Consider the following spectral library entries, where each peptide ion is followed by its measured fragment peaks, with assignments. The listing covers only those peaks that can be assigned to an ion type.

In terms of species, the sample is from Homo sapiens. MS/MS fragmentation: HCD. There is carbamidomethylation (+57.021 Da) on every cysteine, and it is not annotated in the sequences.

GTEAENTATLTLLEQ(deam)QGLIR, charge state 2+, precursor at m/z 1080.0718
101.0719|28.64 imm Q
102.0559|15.23 imm E
141.0671|11.29 b2-18
159.0779|14.37 b2
173.0924|10.00 internal TA
175.1202|56.45 y1
201.0877|35.72 internal EA
215.1410|10.41 internal TL
244.0940|15.25 internal EN
270.1099|51.32 b3-18
288.2036|10.80 y2
315.1302|11.41 internal AEN
341.1473|27.88 b4-18
359.1581|14.34 b4
458.3128|27.54 y4
470.1871|11.50 b5-18
488.2036|12.06 b5
569.3367|10.93 y5-17
586.3682|28.12 y5
715.4097|39.60 y6
756.3188|13.53 b8-18
844.4578|50.98 y7
957.5513|77.78 y8
970.4299|10.39 b10-18
1070.6074|30.93 y9
1171.6753|100.00 y10
1284.7346|32.01 y11
1385.8097|35.82 y12
1456.8182|31.23 y13
Posterior probability: 0.98

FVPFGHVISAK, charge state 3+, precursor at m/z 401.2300
110.0711|6.12 imm H
120.0809|100.00 imm F
129.1022|10.80 y1-18
130.0863|9.59 y1-17
147.1127|10.96 y1
167.0921|2.55 internal GH-28
195.0872|7.72 internal GH
201.1231|1.10 y2-17
217.1332|25.90 internal PF-28
218.1504|6.22 y2
219.1492|64.94 a2
237.1345|1.78 internal HV
245.1281|6.44 internal PF
247.1437|8.42 b2
294.1560|12.76 internal GHV
302.1486|2.00 internal PFG
305.1817|13.98 y3
319.1832|13.66 y6-17^2
327.7002|6.99 y6^2
342.1555|6.57 internal FGH
356.2104|1.91 y7^2
407.2378|4.97 internal GHVI
418.2649|14.58 y4
429.7440|9.78 y8^2
439.2076|12.54 internal PFGH
441.2234|5.75 internal FGHV
469.2667|2.08 y9-18^2
478.2707|24.58 y9^2
517.3345|10.94 y5
538.2773|12.63 internal PFGHV
651.3561|2.08 internal PFGHVI
654.3939|2.71 y6
711.4131|28.66 y7
858.4860|18.80 y8
Posterior probability: 0.99

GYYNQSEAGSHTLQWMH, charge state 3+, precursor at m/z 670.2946
110.0718|16.14 imm H
136.0759|100.00 imm Y
156.0770|40.97 y1
159.0921|4.54 imm W
193.0974|46.31 a2
221.0922|11.55 b2
243.1088|6.10 internal NQ
278.1148|8.03 internal YN
287.1169|12.96 y2
384.1583|1.95 b3
473.1943|7.40 y3
511.2278|2.43 y8-18^2
584.2781|7.93 y10^2
601.2521|1.82 y4
639.7875|1.93 y11-18^2
683.3018|2.17 y12-18^2
692.3112|14.60 y12^2
714.3287|2.00 y5
747.3353|4.38 y13-18^2
747.8284|12.89 y13-17^2
756.3378|6.78 y13^2
804.8482|6.14 y14-17^2
813.3510|11.99 y14^2
815.3919|6.15 y6
886.3815|2.22 y15-17^2
894.8883|4.34 y15^2
895.3900|9.25 y15^2 isotope
952.4515|2.08 y7
1096.5037|5.48 y9
1097.5065|6.13 y9 isotope
1167.5309|4.06 y10
1168.5422|5.54 y10 isotope
Posterior probability: 0.99

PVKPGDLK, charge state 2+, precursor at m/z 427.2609
129.1025|91.36 y1-18
130.0865|15.36 y1-17
147.1129|32.47 y1
155.0817|1.14 internal PG
169.1337|83.89 a2
197.1286|28.34 b2
226.1563|1.20 internal KP
228.1713|8.81 internal VK
242.1860|10.84 y2-18
243.1706|2.47 y2-17
260.1970|69.14 y2
270.1085|33.06 internal PGD
320.6876|1.04 y6-17^2
325.2230|10.80 b3
329.2007|3.29 y6^2
375.2247|4.11 y3
383.1927|20.31 internal PGDL
398.2034|26.46 internal KPGD
418.2566|2.64 p-18^2
432.2449|6.53 y4
511.2879|17.27 y5-18
529.2984|100.00 y5
576.3114|1.13 b6-18
594.3248|24.08 b6
639.3817|9.88 y6-18
657.3932|65.23 y6
707.4095|4.11 b7
756.4606|22.68 y7
Posterior probability: 0.99